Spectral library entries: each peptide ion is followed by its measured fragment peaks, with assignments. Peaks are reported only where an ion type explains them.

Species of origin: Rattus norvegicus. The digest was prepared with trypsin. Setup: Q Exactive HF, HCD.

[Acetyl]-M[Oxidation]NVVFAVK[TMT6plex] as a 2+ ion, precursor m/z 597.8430
-----
[792.518,49.5%] (y5)
[693.451,69.7%] (y4)
[546.383,37.8%] (y3)
[502.230,12.2%] (b4)
[475.344,28.7%] (y2)
[403.164,49.9%] (b3)
[376.276,82.1%] (y1)
[375.169,31.5%] (a3)
[304.097,58.7%] (b2)
[230.171,52.5%] (whole tag)
[190.053,48.8%] (b1)
[120.081,100.0%] (imm(F))
-----
Estimated probability: 99%

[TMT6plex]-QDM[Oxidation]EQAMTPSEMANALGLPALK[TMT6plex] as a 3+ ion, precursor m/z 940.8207
-----
[1493.655,4.2%] (b11)
[1180.523,38.8%] (b8)
[1162.509,6.4%] (b8-H2O)
[1116.529,4.6%] (b8-CH4SO)
[1079.475,17.7%] (b7)
[1015.483,4.4%] (b7-CH4SO)
[948.430,9.1%] (b6)
[877.383,6.7%] (b5)
[827.550,39.5%] (y6)
[770.543,7.7%] (y5)
[657.453,100.0%] (y4)
[630.260,3.8%] (PSEMAN internal)
[560.402,3.9%] (y3)
[516.216,4.9%] (PSEMA internal)
[489.360,14.7%] (y2)
[445.176,4.7%] (PSEM internal)
[388.165,3.2%] (MANA internal)
[376.276,37.2%] (y1)
[329.232,6.3%] (y4²⁺)
[314.135,8.4%] (PSE internal)
[296.125,6.3%] (PSE-H2O internal)
[230.171,15.8%] (whole tag)
[211.145,3.0%] (LP internal)
[186.089,3.0%] (AN internal)
[104.054,3.4%] (imm(M))
-----
Estimated probability: 99%

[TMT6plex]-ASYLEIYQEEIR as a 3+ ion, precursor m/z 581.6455
-----
[1079.547,6.4%] (y8)
[950.492,13.6%] (y7)
[906.517,17.3%] (b6)
[837.409,52.3%] (y6)
[793.431,100.0%] (b5)
[765.440,10.0%] (a5)
[674.347,31.2%] (y5)
[664.387,34.3%] (b4)
[657.313,11.5%] (y5-NH3)
[656.339,8.0%] (y5-H2O)
[636.390,4.9%] (a4)
[551.304,45.8%] (b3)
[546.290,21.9%] (y4)
[523.306,7.9%] (a3)
[417.247,8.3%] (y3)
[388.239,10.8%] (b2)
[301.208,5.6%] (b1)
[292.129,6.7%] (YQ internal)
[288.203,20.1%] (y2)
[243.135,4.1%] (LE internal)
[230.171,25.7%] (whole tag)
[175.119,21.8%] (y1)
[136.076,68.7%] (imm(Y))
[102.055,21.1%] (imm(E))
[101.071,5.4%] (imm(Q))
-----
Estimated probability: 99%

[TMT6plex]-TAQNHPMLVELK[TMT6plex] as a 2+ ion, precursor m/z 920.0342
-----
[1309.750,10.3%] (y9)
[1221.663,10.7%] (b9)
[1122.597,10.7%] (b8)
[1058.651,100.0%] (y7)
[1009.514,5.7%] (b7)
[961.600,6.0%] (y6)
[911.528,47.6%] (p-NH3²⁺)
[911.031,16.5%] (p-H2O²⁺)
[830.557,8.9%] (y5)
[781.417,86.2%] (b5)
[753.421,30.0%] (a5)
[717.474,14.9%] (y4)
[675.859,7.0%] (b10²⁺)
[644.356,43.2%] (b4)
[618.404,29.9%] (y3)
[616.359,7.1%] (a4)
[530.315,23.4%] (b3)
[489.361,32.2%] (y2)
[402.254,17.9%] (b2)
[376.276,55.7%] (y1)
[331.219,14.9%] (b1)
[230.171,60.6%] (whole tag)
[110.072,11.7%] (imm(H))
-----
Estimated probability: 99%